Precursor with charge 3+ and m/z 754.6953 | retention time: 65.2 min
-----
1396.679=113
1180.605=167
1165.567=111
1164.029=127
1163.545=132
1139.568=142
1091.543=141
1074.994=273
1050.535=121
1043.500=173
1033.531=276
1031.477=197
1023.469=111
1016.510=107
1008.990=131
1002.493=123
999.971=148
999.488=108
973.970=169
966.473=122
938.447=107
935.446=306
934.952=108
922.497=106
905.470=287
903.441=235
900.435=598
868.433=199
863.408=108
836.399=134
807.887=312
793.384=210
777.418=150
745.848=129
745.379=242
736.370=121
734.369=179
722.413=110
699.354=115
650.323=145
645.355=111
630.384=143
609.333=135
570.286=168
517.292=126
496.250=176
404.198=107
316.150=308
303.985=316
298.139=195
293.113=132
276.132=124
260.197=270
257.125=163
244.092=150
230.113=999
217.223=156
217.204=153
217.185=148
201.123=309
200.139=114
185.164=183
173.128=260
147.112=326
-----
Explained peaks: 147.112 y1 +K, 260.197 y2 +L, 903.441 y9, 1139.568 y11 +HV, 570.286 y11^2+, 734.369 y15^2+, 807.887 y16^2+ +M(+15.99), 900.435 y18^2+ +GQ, 973.970 y19^2+ +F, 1031.477 y20^2+ +D, 1074.994 y21^2+ +S, 201.123 b2 +IS, 316.150 b3 +D, 863.408 y17-NH3^2+, 868.433 y18-CH4SO^2+, 298.139 b3-H2O, 173.128 a2, 244.092 int DAG
Best hit: ISDFGQM(+15.99)ASGLHVDAGEAAELK [0.99]
Formula: C96H152N26O35S | Calculated monoisotopic mass: 2261.0634 Da | Precursor mass error: +0.3 ppm | Share of listed intensity explained: 36% | Cleavages seen: 10 of 21 | From protein: Microtubule-associated protein (MAP2, F1MEW3) | Taxon: Bos taurus | Measured neutral mass: 2261.064 Da | Residues the ladder does not order: G5-Q6, A8-L11, H12-V13, D14-E20
Likely co-fragmented peptide: EAEFQQM(+15.99)LEQLK [z=2] - 630.384 y5, 777.418 y6, 905.470 y7, 1033.531 y8, 1180.605 y9

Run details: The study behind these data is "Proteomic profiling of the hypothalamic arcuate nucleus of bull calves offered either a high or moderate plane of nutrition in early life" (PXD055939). The sample was taken from Bos taurus. Sample conditions: material: hypothalamic arcuate nucleus. Protease used: trypsin. Spectra were acquired by HCD fragmentation; the instrument was Q Exactive HF.